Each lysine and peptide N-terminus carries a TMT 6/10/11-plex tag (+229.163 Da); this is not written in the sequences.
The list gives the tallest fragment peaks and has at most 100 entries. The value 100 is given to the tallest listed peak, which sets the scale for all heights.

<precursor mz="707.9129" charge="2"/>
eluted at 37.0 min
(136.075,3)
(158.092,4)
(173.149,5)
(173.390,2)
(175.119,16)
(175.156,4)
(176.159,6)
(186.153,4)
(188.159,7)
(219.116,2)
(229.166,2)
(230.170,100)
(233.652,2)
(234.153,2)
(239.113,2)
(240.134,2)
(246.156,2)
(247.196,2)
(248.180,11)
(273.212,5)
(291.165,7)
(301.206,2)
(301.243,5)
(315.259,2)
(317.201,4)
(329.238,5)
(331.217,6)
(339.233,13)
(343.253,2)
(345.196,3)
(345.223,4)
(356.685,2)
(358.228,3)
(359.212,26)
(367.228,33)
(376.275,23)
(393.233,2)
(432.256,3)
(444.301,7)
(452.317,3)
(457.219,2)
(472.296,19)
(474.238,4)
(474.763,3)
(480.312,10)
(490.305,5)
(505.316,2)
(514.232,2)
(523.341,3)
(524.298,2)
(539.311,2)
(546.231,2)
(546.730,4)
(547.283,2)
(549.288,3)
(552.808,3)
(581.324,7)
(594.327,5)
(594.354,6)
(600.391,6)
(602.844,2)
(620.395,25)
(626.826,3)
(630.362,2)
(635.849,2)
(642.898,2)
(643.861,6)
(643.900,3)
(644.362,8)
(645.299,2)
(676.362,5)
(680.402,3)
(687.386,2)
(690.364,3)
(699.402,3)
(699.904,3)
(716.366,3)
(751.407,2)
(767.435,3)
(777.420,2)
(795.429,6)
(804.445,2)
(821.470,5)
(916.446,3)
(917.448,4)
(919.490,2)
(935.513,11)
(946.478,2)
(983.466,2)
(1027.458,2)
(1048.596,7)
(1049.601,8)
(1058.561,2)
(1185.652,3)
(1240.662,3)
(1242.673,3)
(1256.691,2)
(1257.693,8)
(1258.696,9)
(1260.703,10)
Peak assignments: 376.275 y1+ +K | 523.341 y2+ +F | 620.395 y3+ +P | 821.470 y5+ +NS | 935.513 y6+ +N | 1048.596 y7+ +I | 367.228 b1+ +H | 480.312 b2+ +I | 594.354 b3+ +N | 795.429 b5+ +NS | 804.445 y5-NH3+ | 777.420 b5-H2O+ | 339.233 a1+ | 452.317 a2+ | 767.435 a5+ | 699.402 precursor-NH3++ | 230.170 intact tag | 699.904 precursor-NH3++ M+1 | 1049.601 y7+ M+1
Sequence: HINNSPFK 95%
Mods: only the fixed ones; Molecular formula: C59[13C]8H105N15[15N]2O16; Precursor mass error: -1.5 ppm; Intensity explained: 44%; Cleavages seen: 6 of 7; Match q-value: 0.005; Order taken from the database: N4-S5
Likely also present: VHDMM[Oxidation]DDIAEQQDVAR (3+), giving 175.119 y1+ | 246.156 y2+ | 345.223 y3+ | 581.324 b3+ | 716.366 y6+ | 916.446 y8+

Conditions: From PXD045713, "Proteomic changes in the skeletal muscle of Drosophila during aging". Sample organism: Drosophila melanogaster. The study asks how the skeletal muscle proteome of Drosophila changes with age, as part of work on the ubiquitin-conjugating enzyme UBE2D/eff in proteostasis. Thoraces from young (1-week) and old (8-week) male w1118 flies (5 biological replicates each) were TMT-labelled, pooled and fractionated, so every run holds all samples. Sample conditions: run type: fraction series; strain: w1118; material: thorax (skeletal muscle), male; mixed conditions: age 1 week and 8 weeks; fraction: 1. Digestion protease: trypsin. Mass spectrometer: Orbitrap Fusion. Fragmentation method: HCD.